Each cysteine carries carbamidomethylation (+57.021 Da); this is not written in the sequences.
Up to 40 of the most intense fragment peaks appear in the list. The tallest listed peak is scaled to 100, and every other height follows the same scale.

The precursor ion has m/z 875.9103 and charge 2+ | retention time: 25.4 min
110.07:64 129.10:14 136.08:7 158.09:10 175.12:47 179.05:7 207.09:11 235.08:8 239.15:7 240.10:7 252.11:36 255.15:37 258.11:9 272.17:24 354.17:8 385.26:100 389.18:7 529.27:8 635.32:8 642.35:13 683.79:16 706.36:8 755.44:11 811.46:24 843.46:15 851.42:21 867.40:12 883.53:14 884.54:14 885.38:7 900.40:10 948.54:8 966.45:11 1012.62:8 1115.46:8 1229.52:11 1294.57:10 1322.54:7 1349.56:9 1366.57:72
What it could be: {"HNTEFRDSTYDLPR": "high, 99%"}
Monoisotopic mass: 1749.8071 Da; Intensity explained: 66%; Bonds covered: 7 of 13
Ions assigned: 110.07 Imm-H, 136.08 Imm-Y, 158.09 y1-NH3, 175.12 y1, 235.08 b2-NH3, 252.11 b2, 255.15 y2-NH3, 272.17 y2, 385.26 y3, 635.32 y10++, 683.79 b11++, 851.42 y7, 867.40 prec-NH3++, 900.40 b7, 966.45 y8, 1366.57 b11

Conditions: Experimental condition: run type: standard. Ions fragmented via HCD. Material: synthetic peptides.